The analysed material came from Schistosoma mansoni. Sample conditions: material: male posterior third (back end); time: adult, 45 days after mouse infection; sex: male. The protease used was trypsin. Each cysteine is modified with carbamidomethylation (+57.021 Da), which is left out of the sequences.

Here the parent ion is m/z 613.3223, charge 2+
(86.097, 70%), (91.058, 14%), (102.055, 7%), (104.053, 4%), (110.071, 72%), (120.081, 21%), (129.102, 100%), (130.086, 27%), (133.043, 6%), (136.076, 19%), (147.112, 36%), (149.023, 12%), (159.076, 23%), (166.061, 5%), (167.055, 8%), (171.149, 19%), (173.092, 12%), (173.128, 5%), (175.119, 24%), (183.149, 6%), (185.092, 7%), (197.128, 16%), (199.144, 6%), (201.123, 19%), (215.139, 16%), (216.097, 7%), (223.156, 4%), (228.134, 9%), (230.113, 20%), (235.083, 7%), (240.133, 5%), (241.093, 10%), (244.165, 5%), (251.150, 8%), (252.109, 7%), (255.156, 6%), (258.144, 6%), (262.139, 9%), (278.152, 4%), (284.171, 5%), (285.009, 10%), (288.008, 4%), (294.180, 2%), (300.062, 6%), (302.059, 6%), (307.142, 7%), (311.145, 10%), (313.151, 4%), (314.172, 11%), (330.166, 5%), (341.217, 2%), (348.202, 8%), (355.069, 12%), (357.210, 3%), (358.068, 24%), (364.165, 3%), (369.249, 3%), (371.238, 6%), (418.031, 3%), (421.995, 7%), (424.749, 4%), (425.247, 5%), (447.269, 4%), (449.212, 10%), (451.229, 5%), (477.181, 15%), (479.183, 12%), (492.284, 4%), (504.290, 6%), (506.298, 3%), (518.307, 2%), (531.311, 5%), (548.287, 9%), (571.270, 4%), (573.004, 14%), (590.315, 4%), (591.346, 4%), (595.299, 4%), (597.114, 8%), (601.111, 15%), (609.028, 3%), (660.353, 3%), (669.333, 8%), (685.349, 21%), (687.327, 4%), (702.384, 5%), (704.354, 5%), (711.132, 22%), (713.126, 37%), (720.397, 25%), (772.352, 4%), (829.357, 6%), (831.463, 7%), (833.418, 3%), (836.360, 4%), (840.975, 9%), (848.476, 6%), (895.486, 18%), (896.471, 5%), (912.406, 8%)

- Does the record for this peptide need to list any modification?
  No modifications to list.

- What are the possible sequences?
  TGATPLHVAACK
Estimated probability: 0.99

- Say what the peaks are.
  147.112	y1
307.142	y2
449.212	y4
548.287	y5
685.349	y6
895.486	y8
159.076	b2
230.113	b3
848.476	b9
129.102	y1-H2O
130.086	y1-NH3
313.151	b4-H2O
660.353	b7-H2O
348.202	internal PLH
447.269	internal PLHV
518.307	internal PLHVA
86.097	Imm-L/I
110.071	Imm-H
133.043	Imm-C(cam)

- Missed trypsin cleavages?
  No missed cleavages.

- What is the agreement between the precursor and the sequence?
  Using the theoretical m/z of 613.3215, one obtains an error of +1.3 ppm.